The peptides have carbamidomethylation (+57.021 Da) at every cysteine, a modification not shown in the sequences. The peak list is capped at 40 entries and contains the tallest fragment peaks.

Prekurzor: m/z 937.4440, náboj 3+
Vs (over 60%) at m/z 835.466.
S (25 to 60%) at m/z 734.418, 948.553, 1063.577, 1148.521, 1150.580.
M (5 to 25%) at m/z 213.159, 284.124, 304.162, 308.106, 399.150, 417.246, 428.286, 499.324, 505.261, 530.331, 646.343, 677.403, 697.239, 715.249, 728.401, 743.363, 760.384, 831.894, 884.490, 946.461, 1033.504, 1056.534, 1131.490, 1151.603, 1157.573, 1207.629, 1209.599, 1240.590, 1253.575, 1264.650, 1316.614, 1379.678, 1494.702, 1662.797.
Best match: KMCLLNWSDPADDGGSDITGFIIER 99%
Precursor mass error: +1.8 ppm
Matched intensity: 73%
From protein: Titin (Ttn, A2ASS6)
Order not shown by the fragments: K1-L5, P10-A11, G15-S16, E24-R25
Ions assigned: 284.124 = int(DPA) | 304.162 = y2 | 399.150 = int(DPAD) | 417.246 = y3 | 530.331 = y4 | 646.343 = b5 | 677.403 = y5 | 734.418 = y6 | 743.363 = b6-NH3 | 760.384 = b6 | 831.894 = y16^2+ | 835.466 = y7 | 946.461 = b7 | 948.553 = y8 | 1033.504 = b8 | 1063.577 = y9 | 1131.490 = b9-NH3 | 1148.521 = b9 | 1207.629 = y11 | 1264.650 = y12 | 1316.614 = b11 | 1379.678 = y13 | 1494.702 = y14 | 1662.797 = y16

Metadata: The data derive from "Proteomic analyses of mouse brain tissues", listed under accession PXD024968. The sample comes from Mus musculus. Peptides were generated by digestion with trypsin. Mass spectrometer: Q Exactive HF. Fragmentation method: HCD.